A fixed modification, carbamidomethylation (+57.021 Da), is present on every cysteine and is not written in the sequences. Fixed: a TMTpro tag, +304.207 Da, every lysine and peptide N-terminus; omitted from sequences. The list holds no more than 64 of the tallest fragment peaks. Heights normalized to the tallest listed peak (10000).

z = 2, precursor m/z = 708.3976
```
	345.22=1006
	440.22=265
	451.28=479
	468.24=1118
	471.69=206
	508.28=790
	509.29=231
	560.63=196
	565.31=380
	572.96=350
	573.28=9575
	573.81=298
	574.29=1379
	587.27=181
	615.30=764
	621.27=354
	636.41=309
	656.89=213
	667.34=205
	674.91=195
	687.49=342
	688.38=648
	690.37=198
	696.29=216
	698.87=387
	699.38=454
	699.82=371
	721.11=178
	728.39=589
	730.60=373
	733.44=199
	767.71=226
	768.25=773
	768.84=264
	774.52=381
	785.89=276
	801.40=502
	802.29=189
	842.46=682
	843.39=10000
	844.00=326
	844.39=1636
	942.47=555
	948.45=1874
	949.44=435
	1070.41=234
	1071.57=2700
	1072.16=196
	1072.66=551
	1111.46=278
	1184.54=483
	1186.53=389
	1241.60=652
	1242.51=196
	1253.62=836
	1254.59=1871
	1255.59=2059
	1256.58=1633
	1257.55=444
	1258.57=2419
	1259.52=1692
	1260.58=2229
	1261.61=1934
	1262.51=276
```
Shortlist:
  YFLDVELGR [very strong, 99%]
Modifications: only the fixed ones | Error: +1.8 ppm | Share of listed intensity explained: 52% | Bond coverage: 8 of 8 | Measured neutral mass: 1414.781 Da | Peptide ends: one end was not made by the enzyme | Order not fixed by the main ion series: none
Ions assigned: y3 345.22, a1 440.22, b1 468.24, y5 573.28, a2 587.27, b2 615.30, y6 688.38, prec-H2O++ 699.38, b3 728.39, y7 801.40, y7 iso1 802.29, b4 843.39, b5 942.47, y8 948.45, y8 iso1 949.44, b6 1071.57, b7 1184.54, b8 1241.60, b8 iso1 1242.51

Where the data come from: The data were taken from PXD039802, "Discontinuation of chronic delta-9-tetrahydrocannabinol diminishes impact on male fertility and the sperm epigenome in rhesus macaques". The sample was prepared from Macaca mulatta. Experimental condition: run type: fraction series; material: seminal fluid; mixed conditions: pre-THC, moderate THC, heavy THC and post-discontinuation samples plus pooled reference. Enzyme: trypsin. Instrument = Orbitrap Fusion. Fragment tolerance: 0.5 m/z.